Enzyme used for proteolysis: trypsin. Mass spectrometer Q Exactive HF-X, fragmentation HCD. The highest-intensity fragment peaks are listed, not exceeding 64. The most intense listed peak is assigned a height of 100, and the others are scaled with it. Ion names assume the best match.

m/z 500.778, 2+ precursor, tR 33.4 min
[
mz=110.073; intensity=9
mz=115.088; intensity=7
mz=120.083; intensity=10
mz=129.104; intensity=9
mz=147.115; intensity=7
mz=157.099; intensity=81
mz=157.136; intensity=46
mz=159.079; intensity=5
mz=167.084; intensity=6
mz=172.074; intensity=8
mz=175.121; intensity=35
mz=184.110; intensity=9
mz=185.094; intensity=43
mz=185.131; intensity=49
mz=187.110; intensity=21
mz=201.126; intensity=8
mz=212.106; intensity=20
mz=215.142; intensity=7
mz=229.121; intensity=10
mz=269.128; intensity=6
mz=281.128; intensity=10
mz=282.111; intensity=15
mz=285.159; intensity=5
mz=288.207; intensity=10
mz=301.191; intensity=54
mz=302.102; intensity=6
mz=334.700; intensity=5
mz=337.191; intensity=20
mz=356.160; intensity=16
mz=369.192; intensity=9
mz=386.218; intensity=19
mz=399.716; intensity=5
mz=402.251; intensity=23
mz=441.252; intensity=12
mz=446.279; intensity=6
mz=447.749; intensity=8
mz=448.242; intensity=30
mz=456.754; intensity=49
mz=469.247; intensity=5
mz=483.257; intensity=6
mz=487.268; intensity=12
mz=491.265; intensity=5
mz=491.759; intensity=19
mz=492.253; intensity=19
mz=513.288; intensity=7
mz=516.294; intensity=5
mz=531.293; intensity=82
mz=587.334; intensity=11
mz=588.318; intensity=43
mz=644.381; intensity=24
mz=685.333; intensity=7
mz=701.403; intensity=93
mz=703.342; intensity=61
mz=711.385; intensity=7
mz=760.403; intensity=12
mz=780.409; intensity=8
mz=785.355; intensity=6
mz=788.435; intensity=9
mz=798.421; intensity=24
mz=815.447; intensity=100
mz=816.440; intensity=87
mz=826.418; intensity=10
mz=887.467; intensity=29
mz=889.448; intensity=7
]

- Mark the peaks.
  157.136 a2, 175.121 y1, 185.131 b2, 369.192 y3-NH3, 386.218 y3, 399.716 y7-H2O 2+, 487.268 y4, 588.318 y5, 685.333 y6-H2O, 703.342 y6, 798.421 y7-H2O, 816.440 y7, 887.467 y8

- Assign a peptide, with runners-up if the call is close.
  IAIDTTPNR
Conf.: 90%

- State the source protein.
  Aminotransferase (KII88_00870, A0AB35FWW1, Leuconostoc gelidum), residues 141 to 149 (other genes whose proteins hold it: 2).

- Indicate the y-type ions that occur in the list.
  y1, y3, y4, y5, y6, y7 and y8.

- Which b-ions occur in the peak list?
  b2.